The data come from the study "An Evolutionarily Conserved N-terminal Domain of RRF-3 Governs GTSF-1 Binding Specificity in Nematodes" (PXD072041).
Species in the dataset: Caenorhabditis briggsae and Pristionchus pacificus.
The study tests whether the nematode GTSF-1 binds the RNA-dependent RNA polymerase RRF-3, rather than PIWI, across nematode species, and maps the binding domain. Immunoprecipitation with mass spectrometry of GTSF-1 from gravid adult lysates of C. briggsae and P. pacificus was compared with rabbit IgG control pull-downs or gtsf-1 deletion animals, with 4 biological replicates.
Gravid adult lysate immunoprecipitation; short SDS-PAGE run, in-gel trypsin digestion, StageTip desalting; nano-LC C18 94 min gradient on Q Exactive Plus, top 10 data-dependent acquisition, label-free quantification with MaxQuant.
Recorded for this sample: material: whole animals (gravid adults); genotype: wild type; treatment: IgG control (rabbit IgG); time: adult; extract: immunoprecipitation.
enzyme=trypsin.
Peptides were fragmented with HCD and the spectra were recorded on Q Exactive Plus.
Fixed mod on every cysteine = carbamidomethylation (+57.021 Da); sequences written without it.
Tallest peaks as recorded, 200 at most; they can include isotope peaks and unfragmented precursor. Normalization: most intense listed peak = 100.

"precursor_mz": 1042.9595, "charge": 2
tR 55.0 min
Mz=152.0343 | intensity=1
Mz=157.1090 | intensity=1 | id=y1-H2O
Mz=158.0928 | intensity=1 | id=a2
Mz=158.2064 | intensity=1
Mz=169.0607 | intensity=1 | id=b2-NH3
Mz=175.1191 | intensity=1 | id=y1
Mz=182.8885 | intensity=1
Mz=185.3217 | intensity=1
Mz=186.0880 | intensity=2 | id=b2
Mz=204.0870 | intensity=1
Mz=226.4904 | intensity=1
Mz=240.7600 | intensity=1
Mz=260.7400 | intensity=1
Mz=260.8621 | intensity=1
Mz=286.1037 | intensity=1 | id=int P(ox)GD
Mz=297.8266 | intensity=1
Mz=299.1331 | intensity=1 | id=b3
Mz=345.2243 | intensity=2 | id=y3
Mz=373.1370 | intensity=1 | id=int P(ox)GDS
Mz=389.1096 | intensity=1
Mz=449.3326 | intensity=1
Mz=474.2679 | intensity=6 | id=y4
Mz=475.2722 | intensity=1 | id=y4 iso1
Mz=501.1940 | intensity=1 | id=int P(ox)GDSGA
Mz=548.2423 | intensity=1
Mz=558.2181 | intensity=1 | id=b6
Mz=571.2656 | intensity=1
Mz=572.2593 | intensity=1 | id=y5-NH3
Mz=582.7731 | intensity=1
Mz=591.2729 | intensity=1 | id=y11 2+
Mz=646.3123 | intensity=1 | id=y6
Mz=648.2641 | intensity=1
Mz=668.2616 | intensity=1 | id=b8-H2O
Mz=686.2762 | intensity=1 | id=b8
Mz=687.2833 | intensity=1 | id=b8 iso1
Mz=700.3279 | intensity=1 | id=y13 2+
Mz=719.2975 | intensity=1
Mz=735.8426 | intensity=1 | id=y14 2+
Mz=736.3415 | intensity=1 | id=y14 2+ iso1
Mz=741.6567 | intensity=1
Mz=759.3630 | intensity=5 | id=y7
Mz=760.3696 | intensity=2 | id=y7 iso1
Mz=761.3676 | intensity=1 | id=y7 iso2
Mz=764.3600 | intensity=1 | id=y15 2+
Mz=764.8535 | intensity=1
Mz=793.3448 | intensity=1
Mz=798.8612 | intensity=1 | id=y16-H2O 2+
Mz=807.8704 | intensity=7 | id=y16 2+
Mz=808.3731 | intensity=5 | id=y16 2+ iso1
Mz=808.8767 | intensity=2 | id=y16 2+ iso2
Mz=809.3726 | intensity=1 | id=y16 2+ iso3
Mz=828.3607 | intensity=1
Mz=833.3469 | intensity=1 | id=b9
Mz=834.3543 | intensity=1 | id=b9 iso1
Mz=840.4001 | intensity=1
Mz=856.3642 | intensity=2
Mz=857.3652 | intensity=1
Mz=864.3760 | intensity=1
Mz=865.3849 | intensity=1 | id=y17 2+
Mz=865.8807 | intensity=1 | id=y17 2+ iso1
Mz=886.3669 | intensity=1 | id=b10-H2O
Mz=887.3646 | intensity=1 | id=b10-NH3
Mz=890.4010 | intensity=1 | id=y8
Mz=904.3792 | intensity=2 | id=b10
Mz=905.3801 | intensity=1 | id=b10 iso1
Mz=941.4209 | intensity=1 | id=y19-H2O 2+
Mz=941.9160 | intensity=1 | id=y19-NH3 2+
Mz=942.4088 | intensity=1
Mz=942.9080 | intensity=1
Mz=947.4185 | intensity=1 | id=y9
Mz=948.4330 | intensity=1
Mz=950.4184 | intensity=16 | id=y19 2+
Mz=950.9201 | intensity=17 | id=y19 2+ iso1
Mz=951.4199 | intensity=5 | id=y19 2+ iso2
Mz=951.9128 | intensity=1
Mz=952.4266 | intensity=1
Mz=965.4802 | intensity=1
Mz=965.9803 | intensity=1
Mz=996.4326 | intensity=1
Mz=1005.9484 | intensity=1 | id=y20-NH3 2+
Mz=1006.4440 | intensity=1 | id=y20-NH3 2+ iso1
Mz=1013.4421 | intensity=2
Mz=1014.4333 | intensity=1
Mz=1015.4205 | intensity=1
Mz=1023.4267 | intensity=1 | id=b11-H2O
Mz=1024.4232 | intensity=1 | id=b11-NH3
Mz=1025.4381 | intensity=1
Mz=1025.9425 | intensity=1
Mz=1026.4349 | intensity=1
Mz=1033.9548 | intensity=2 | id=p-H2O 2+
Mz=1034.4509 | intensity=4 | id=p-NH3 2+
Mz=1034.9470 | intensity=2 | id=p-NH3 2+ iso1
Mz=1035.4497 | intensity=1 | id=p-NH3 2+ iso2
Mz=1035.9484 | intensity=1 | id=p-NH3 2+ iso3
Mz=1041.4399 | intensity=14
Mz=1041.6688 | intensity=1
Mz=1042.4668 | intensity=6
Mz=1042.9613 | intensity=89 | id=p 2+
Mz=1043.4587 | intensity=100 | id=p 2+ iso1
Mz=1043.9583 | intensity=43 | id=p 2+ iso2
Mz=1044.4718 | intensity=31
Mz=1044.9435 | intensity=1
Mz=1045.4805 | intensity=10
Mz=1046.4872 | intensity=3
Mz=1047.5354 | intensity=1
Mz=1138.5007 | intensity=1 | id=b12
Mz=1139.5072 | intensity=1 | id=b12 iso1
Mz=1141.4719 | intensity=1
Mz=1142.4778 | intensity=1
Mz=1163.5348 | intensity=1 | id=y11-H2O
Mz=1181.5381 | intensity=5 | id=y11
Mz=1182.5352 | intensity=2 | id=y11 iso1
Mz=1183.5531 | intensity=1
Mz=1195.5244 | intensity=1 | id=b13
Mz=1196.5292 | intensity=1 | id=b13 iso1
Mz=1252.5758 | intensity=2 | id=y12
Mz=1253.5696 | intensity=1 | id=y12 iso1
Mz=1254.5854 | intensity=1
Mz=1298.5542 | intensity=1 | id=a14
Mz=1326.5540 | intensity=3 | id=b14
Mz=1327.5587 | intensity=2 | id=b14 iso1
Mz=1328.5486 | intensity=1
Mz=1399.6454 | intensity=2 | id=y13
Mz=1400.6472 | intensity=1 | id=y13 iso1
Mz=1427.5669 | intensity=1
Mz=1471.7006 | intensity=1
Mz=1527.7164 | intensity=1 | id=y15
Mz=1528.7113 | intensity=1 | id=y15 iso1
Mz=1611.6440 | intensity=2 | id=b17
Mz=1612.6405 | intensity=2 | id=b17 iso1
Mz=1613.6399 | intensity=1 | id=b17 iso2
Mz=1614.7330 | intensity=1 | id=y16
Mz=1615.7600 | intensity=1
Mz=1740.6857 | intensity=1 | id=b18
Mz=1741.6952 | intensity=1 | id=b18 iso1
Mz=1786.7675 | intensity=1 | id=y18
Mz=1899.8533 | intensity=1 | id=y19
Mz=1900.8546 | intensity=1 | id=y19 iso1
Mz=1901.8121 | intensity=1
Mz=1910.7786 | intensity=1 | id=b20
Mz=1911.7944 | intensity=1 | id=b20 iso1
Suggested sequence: GQP(ox)GDSGAFAHPGMP(ox)GDEGLR
Reliability: 90%
Theoretical neutral mass: 2083.9018 Da
Error: +1.3 ppm
Intensity explained: 81%
Bond coverage: 16 of 20
Protein's organism: Pristionchus pacificus
Measured neutral mass: 2083.904 Da
Residues the ladder does not order: G1-Q2, H11-P12, G16-D17, G19-L20